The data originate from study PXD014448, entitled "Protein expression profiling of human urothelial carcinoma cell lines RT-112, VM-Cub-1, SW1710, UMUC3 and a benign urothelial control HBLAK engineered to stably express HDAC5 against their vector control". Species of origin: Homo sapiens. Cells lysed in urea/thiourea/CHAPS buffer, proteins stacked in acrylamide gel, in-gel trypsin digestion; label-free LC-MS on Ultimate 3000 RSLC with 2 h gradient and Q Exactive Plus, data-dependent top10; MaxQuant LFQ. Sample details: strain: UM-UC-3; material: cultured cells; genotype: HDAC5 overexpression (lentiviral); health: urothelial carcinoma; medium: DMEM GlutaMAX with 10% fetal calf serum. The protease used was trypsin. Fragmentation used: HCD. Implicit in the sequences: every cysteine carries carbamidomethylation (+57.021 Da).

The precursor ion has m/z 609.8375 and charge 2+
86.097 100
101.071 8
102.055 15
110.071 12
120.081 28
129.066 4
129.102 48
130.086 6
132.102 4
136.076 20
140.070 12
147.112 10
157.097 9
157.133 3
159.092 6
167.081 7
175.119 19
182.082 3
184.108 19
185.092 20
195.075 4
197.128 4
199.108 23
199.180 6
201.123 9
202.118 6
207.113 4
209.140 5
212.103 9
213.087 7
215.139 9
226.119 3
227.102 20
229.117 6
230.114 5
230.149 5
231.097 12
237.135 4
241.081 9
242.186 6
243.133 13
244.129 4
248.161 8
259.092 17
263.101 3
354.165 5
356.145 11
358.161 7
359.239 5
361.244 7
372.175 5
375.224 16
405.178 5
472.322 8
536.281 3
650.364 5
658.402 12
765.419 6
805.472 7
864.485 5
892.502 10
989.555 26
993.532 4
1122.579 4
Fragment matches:
175.119 → y1
359.239 → y3
472.322 → y4
658.402 → y5
805.472 → y6
892.502 → y7
989.555 → y8
230.114 → b2
212.103 → b2-H2O
213.087 → b2-NH3
101.071 → a1
202.118 → a2
86.097 → imm(L/I)
120.081 → imm(F)
159.092 → imm(W)
Best hit: QTPSFWILAR (0.99)
Modifications: none
Formula: C58H87N15O14
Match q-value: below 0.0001
Protein's organism: Homo sapiens
Order not fixed by the main ion series: Q1-T2, L8-A9